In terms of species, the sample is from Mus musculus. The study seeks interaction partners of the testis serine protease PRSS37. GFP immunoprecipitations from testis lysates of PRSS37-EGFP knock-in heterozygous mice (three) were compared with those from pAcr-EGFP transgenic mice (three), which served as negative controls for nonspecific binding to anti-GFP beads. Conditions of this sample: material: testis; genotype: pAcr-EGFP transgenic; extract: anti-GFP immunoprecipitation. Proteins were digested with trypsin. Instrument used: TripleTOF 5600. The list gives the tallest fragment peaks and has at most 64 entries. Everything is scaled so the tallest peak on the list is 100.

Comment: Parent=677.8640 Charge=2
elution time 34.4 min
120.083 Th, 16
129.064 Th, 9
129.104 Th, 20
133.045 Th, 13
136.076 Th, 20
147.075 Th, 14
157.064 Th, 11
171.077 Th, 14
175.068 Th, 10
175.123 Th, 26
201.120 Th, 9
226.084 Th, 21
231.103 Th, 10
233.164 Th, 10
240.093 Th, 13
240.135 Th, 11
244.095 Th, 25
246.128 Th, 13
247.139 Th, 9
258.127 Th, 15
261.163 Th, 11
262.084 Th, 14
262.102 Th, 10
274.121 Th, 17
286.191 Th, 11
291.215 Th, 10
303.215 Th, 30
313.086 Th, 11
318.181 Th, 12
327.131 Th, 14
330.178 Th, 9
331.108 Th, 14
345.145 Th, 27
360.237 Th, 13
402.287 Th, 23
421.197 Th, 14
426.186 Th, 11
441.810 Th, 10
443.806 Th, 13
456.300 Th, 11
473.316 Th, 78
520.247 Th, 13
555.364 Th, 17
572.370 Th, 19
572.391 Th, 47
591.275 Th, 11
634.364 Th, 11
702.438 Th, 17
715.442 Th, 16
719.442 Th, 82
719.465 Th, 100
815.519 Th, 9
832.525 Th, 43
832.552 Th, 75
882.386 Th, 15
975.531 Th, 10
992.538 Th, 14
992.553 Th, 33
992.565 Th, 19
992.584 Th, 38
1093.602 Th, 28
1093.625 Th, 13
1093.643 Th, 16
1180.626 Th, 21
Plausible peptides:
1) SSSTC[Carbamidomethyl]LFVAVKR [99%]
Modifications: carbamidomethylation on C5; Theoretical neutral mass: 1353.7075 Da; Cleavages seen: 10 of 11; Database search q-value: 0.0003; From protein: Serine/threonine-protein kinase MRCK beta (Cdc42bpb, Q7TT50); Location: 1341-1352; Measured neutral mass: 1353.713 Da; Residues the ladder does not order: none
Fragment matches: Imm-F 120.083 | Imm-C(cam) 133.045 | a(2) 147.075 | b(2) 175.068 | int LF-28 233.164 | b(3)-18 244.095 | int C[Carbamidomethyl]L-28 246.128 | int LF 261.163 | b(3) 262.102 | int C[Carbamidomethyl]L 274.121 | y(2)-17 286.191 | y(2) 303.215 | int FVA 318.181 | b(4)-18 345.145 | y(6)^2 360.237 | y(3) 402.287 | y(4)-17 456.300 | y(4) 473.316 | y(5)-17 555.364 | y(5) 572.391 | y(6)-17 702.438 | y(6) 719.465 | y(7)-17 815.519 | y(7) 832.552 | b(8) 882.386 | y(8)-17 975.531 | y(8) 992.565 | y(9) 1093.625 | b(11) 1180.626